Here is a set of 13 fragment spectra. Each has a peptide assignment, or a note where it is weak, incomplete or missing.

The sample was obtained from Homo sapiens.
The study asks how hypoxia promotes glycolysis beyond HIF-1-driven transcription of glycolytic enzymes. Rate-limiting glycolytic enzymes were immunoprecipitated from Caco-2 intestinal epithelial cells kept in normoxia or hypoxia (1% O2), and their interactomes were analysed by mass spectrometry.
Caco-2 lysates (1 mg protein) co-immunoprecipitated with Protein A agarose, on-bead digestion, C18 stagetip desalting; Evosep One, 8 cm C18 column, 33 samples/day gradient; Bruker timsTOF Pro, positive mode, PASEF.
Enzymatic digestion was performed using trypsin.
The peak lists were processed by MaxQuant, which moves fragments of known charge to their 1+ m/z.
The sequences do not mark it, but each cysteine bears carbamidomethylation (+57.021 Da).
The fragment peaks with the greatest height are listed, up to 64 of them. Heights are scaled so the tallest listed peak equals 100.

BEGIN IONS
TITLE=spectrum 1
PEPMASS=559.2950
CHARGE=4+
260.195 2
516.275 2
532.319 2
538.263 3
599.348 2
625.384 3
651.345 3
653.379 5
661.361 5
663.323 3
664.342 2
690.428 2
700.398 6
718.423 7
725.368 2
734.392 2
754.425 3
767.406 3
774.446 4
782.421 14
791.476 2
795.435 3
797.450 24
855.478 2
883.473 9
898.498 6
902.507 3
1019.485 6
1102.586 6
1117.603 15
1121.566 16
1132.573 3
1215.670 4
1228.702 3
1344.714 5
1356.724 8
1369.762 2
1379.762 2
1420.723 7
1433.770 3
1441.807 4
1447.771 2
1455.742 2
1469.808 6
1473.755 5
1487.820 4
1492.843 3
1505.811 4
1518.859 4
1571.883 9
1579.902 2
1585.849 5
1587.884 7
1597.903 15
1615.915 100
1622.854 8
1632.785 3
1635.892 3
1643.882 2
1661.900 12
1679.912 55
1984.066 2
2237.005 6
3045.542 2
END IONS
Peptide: QKHSQAVE[-18.0106]ELAEQLEQTKR
Chance of being right: 0.20
Competing matches: QKHS[-18.0106]QAVEELAEQLEQTKR, probability 0.10
Measured neutral mass: 2233.151 Da
Fragment assignments for the first candidate: y8(2+) = 516.275 | y4 = 532.319 | y5 = 661.361 | b6-NH3 = 663.323 | y11-NH3(2+) = 664.342 | y6 = 774.446 | y7 = 902.507 | b9 = 1019.485 | y9 = 1102.586 | b10 = 1132.573 | y10 = 1215.670 | y11 = 1344.714 | y12 = 1455.742

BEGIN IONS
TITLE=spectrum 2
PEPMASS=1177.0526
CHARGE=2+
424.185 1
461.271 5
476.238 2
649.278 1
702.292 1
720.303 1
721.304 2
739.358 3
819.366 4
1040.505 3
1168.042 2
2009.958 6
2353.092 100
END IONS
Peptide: SADAPMFVMGVNHEKYDNSLK
Chance of being right: 0.90
Modified residues: none
Elemental formula: C102H157N27O33S2
Bond coverage: 5 of 20
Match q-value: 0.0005
Measured neutral mass: 2352.091 Da
Fragment assignments: b5-H2O = 424.185 | y4 = 461.271 | b7-H2O = 702.292 | b7 = 720.303 | y6 = 739.358 | b8 = 819.366 | y18(2+) = 1040.505 | p-H2O(2+) = 1168.042 | p = 2353.092

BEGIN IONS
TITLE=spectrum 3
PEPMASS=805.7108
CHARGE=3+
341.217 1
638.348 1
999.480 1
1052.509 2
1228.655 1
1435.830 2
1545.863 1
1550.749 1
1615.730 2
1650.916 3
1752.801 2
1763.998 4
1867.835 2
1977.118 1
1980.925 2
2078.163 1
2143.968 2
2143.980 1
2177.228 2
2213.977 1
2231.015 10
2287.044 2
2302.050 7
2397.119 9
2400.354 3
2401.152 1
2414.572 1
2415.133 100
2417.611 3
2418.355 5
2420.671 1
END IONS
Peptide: LASYLDKVQALEEANNDLENK + a calcium ion in place of two protons (+37.947 Da) (site open)
Chance of being right: 0.40
Measured neutral mass: 2414.111 Da
Fragment assignments: y15 = 1752.801 | y16 = 1867.835 | y17 = 1980.925 | y18 = 2143.980 | y19-NH3 = 2213.977 | y19 = 2231.015 | y20 = 2302.050 | p = 2415.133

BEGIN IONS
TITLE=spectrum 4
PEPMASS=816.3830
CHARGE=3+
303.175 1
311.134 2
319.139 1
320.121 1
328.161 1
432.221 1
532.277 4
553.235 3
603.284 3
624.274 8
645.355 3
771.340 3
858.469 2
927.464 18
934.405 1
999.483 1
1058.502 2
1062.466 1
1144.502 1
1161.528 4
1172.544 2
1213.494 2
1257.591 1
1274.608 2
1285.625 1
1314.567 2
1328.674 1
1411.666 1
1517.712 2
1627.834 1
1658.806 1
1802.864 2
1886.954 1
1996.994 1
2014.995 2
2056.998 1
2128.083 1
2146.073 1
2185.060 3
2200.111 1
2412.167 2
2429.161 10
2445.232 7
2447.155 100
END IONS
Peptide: FDGALNVDLTEFQTNLVPYPR with a calcium ion in place of two protons (+37.947 Da); the site is not settled
Chance of being right: 0.30
Measured neutral mass: 2446.127 Da
Fragment assignments: b3 = 320.121 | y4 = 532.277 | y7 = 858.469 | b9-H2O = 927.464 | b11 = 1213.494 | y17 = 2056.998 | y19 = 2185.060

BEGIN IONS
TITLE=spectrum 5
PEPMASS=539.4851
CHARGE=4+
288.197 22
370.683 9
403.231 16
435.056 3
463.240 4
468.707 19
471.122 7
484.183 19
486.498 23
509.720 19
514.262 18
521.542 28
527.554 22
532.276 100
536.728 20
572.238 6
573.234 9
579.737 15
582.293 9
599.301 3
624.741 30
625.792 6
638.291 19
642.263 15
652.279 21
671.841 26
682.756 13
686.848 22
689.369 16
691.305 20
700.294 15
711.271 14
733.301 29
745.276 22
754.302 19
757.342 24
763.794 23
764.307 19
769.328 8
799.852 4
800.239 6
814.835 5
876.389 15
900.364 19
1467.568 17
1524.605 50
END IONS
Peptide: DQQEAALVDMVNDGVEDLR with a calcium ion in place of two protons (+37.947 Da) (unlocalised)
Chance of being right: 0.40
Measured neutral mass: 2153.911 Da
Fragment assignments: y3 = 403.231 | y4-H2O = 514.262 | y4 = 532.276 | b5 = 572.238 | y11-NH3(2+) = 642.263 | y12-H2O(2+) = 691.305 | y12(2+) = 700.294 | b13 = 1467.568 | b14 = 1524.605

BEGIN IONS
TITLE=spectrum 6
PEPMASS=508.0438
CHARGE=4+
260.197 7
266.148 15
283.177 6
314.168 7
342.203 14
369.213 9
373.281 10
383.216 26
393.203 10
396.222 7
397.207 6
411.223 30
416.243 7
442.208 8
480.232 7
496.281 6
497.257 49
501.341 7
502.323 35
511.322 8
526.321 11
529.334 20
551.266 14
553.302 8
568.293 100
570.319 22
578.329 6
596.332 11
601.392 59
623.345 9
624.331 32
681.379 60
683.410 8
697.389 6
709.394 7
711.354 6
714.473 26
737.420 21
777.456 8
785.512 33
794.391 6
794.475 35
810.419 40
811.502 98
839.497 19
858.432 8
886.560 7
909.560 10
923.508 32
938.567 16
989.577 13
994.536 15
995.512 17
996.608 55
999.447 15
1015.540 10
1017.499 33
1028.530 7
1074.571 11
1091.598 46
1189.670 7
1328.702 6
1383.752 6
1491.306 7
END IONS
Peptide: KISSIQS[-18.0106]IVPALEIANAHR
Chance of being right: 0.85
Modified residues: dehydration on S7
Elemental formula: C90H153N27O26
Bond coverage: 10 of 18
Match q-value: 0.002
Measured neutral mass: 2028.146 Da
Fragment assignments: ALE internal = 314.168 | y3 = 383.216 | PALE internal = 411.223 | y4-NH3 = 480.232 | y4 = 497.257 | a5 = 501.341 | b5-H2O = 511.322 | b5 = 529.334 | y5-NH3 = 551.266 | y5 = 568.293 | y6 = 681.379 | b7-NH3 = 709.394 | y7 = 810.419 | a8 = 811.502 | b8 = 839.497 | y8 = 923.508 | b9 = 938.567 | y9 = 994.536 | y10-NH3 = 1074.571 | y10 = 1091.598

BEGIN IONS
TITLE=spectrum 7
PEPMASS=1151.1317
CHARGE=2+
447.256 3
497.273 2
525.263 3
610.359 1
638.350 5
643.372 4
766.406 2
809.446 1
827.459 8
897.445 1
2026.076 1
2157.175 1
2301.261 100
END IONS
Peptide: PAGDALLQMITIHLPSPVTAQK
Chance of being right: 0.90
Modified residues: none
Elemental formula: C103H173N27O30S
Bond coverage: 7 of 21
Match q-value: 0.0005
Measured neutral mass: 2300.249 Da
Fragment assignments: y4 = 447.256 | a6 = 497.273 | b6 = 525.263 | b7 = 638.350 | y6 = 643.372 | b8 = 766.406 | y8-H2O = 809.446 | y8 = 827.459 | b9 = 897.445 | p = 2301.261

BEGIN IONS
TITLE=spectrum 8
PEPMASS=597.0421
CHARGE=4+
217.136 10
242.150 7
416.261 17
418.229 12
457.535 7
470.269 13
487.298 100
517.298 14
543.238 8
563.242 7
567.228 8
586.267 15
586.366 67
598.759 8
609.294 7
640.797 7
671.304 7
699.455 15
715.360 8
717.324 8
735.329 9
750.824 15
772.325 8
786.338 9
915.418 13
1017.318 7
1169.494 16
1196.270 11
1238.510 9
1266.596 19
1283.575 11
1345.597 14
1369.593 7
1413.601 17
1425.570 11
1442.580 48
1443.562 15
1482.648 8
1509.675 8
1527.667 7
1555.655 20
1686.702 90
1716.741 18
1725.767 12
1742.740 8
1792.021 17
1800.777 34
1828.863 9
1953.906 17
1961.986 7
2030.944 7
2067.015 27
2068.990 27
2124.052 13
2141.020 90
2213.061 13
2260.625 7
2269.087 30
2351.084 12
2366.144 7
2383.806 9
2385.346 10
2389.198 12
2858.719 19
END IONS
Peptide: MLPTIIADNAGYDSADLVAQLR with a calcium ion in place of two protons (+37.947 Da); the site is not settled
Chance of being right: 0.40
Measured neutral mass: 2384.139 Da
Fragment assignments: a2 = 217.136 | QL internal = 242.150 | y3 = 416.261 | y4-NH3 = 470.269 | y4 = 487.298 | y5 = 586.366 | y6 = 699.455 | y17(2+) = 915.418 | y12 = 1345.597 | b13 = 1413.601 | b16 = 1686.702 | y16 = 1716.741 | y20 = 2141.020

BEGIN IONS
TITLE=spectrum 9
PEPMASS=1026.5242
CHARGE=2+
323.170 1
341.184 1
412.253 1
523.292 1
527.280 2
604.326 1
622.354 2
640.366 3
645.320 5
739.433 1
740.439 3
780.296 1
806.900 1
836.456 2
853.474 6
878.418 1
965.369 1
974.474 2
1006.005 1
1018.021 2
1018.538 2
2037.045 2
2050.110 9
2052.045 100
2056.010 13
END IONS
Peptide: PGVSVSLVNPQPSNGHFSTK
Chance of being right: 0.90
Modified residues: none
Elemental formula: C90H142N26O29
Bond coverage: 7 of 19
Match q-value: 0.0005
Measured neutral mass: 2051.034 Da
Fragment assignments: b4-H2O = 323.170 | b4 = 341.184 | b6 = 527.280 | b7-H2O = 622.354 | b7 = 640.366 | b8 = 739.433 | y15(2+) = 806.900 | b9-NH3 = 836.456 | b9 = 853.474 | y9 = 974.474 | p-NH3(2+) = 1018.021 | p = 2052.045

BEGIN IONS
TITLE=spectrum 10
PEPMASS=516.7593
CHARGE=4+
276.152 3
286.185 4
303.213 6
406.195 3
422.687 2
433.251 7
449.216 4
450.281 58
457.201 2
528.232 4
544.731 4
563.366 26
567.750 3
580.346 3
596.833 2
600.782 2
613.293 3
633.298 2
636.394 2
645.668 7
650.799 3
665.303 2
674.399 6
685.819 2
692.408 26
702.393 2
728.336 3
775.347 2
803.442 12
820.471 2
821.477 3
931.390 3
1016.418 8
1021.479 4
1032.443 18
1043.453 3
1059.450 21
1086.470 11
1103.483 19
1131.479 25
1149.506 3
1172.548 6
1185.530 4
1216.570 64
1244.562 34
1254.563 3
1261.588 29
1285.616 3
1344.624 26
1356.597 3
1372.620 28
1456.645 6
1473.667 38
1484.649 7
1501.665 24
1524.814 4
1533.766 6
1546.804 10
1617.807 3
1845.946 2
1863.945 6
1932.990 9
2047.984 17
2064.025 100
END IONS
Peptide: unidentified
Measured neutral mass: 2063.008 Da

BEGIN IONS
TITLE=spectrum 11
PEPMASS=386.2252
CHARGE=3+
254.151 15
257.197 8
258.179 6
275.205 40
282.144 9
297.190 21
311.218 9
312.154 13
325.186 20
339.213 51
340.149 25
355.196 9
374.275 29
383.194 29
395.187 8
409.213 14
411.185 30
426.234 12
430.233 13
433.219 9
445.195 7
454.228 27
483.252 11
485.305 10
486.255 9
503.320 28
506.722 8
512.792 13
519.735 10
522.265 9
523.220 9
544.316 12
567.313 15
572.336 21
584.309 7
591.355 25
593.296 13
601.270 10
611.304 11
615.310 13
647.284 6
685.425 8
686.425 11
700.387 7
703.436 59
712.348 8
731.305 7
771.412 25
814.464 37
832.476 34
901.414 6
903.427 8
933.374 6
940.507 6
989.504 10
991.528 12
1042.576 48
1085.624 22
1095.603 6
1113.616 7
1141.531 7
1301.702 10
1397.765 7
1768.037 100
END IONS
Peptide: AAS[-18.0106]LELSEVKK
Chance of being right: 0.70
Competing matches: AASLE[-18.0106]LSEVKK, probability 0.10
Measured neutral mass: 1155.654 Da
Fragment assignments for the first candidate: AS[-18.0106]L internal = 254.151 | y2-H2O = 257.197 | y2-NH3 = 258.179 | y2 = 275.205 | a4 = 297.190 | S[-18.0106]LE internal = 312.154 | b4 = 325.186 | y3 = 374.275 | AS[-18.0106]LE internal = 383.194 | a5 = 426.234 | b5 = 454.228 | y4-H2O = 485.305 | y4 = 503.320 | b6 = 567.313 | y5-H2O = 572.336 | y6-H2O = 685.425 | y6 = 703.436 | y7-H2O = 814.464 | y7 = 832.476 | y10 = 1085.624

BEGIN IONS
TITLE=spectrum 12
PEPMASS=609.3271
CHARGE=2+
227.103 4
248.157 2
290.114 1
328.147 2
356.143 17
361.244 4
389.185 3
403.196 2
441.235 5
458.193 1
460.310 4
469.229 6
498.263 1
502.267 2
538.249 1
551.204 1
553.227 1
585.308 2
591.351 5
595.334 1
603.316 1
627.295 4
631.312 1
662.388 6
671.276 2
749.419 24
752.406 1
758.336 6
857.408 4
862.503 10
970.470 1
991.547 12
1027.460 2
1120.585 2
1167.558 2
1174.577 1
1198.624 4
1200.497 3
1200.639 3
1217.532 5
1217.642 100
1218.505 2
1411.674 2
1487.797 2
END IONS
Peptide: PEEISAMVLTK
Chance of being right: 0.99
Modified residues: none
Elemental formula: C53H92N12O18S
Bond coverage: 9 of 10
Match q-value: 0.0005
Measured neutral mass: 1216.640 Da
Fragment assignments: b2 = 227.103 | y2 = 248.157 | SAM internal = 290.114 | a3 = 328.147 | b3 = 356.143 | y3 = 361.244 | SAMV internal = 389.185 | a4 = 441.235 | y4 = 460.310 | b4 = 469.229 | b5-H2O = 538.249 | y5 = 591.351 | b6 = 627.295 | y6 = 662.388 | y7 = 749.419 | b7 = 758.336 | b8 = 857.408 | y8 = 862.503 | y9 = 991.547 | y10 = 1120.585 | p = 1217.642

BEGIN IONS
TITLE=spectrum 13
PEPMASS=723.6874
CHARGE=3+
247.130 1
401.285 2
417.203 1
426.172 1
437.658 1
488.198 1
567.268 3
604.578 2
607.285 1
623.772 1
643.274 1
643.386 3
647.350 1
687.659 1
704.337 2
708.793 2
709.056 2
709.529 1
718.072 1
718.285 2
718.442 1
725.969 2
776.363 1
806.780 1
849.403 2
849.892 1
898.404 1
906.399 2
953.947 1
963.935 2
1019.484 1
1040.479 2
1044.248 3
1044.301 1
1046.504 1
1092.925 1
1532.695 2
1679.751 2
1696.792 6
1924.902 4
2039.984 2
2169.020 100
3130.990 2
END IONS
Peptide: MLLDPMGGIVMTNDGNAILR, carrying a potassium ion in place of a proton (+37.956 Da) at an undetermined site
Chance of being right: 0.40
Measured neutral mass: 2168.040 Da
Fragment assignments: y3 = 401.285 | y6 = 643.386 | y17(2+) = 906.399 | y18-H2O(2+) = 953.947 | y19(2+) = 1019.484 | y16-NH3 = 1679.751 | y16 = 1696.792 | y18 = 1924.902 | p = 2169.020